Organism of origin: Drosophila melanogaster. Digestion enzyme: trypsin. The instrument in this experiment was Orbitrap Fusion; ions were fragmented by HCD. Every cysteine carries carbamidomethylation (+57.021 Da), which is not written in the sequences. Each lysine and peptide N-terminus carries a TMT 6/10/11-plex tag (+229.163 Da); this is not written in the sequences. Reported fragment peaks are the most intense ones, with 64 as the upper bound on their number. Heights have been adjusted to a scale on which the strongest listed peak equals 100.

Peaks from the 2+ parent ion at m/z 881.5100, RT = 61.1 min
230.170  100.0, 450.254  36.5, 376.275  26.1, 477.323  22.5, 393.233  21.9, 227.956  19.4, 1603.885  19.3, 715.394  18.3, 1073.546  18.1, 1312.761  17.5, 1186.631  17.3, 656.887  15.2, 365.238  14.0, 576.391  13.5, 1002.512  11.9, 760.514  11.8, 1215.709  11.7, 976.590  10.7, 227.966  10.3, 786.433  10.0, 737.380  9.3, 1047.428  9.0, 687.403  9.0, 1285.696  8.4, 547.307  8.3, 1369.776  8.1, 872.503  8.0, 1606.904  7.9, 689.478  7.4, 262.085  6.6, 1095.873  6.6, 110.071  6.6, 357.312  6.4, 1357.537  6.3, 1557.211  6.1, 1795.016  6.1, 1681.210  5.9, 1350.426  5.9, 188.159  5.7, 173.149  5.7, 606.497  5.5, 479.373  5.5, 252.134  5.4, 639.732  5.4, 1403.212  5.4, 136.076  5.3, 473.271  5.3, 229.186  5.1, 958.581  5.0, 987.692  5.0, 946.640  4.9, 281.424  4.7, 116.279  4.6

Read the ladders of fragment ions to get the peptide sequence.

Charge 2+ and m/z 881.5100 put the neutral mass of the precursor at 1761.005 Da.

y series read C-terminus first; origin at water plus a proton (19.018):
y1 376.275: +357.257 = K(+229.16)
y2 477.323: +101.048 = T
y3 576.391: +99.068 = V
y4 689.478: +113.087 = L/I
y5 760.514: +71.036 = A
y7 976.590: +216.076 = a gap, perhaps D + T, or E + S
y? 1215.709: +239.119 = an unresolved gap
y? 1312.761: +97.052 = P
y? 1369.776: +57.015 = G
From: last y ion; to: whole peptide (MH+); difference: 392.24 = Y with the terminal +229.16

With a proton (1.007) as the starting point, the b ladder from the N-terminus reads:
b1 393.233: +392.226 = Y with the terminal +229.16
b2 450.254: +57.021 = G
b3 547.307: +97.053 = P
b5 715.394: +168.087 = a gap, perhaps A + P
b6 786.433: +71.039 = A
b8 1002.512: +216.079 = a gap, perhaps D + T, or E + S
b9 1073.546: +71.034 = A
b10 1186.631: +113.085 = L/I
b11 1285.696: +99.065 = V
Whole peptide (MH+, less water) minus the last b ion: 458.31 = a gap, perhaps K(+229.16) + T

So far the sequence reads YGP(168.087 Da)A(216.079 Da)ALVTK, with masses in place of the unread parts. Leu and Ile weigh the same, so both are written L.

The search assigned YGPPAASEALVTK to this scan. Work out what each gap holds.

- PA: calculated 168.090, observed 168.087
- SE: calculated 216.075, observed 216.079
Whole peptide: calculated 1761.008 Da, measured 1761.005.

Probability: 99%
Assignments:
ion	m/z
imm(Y)	136.08
whole tag	230.17
int(GPP)	252.13
a1	365.24
y1	376.28
b1	393.23
b2	450.25
y2	477.32
b3	547.31
y3	576.39
y11^2+	656.89
a5	687.40
y4	689.48
b5	715.39
y5	760.51
b6	786.43
precursor-H2O^2+	872.50
y7-H2O	958.58
y7	976.59
b8	1002.51
b9	1073.55
b10	1186.63
y10	1215.71
b11	1285.70
y11	1312.76
y12	1369.78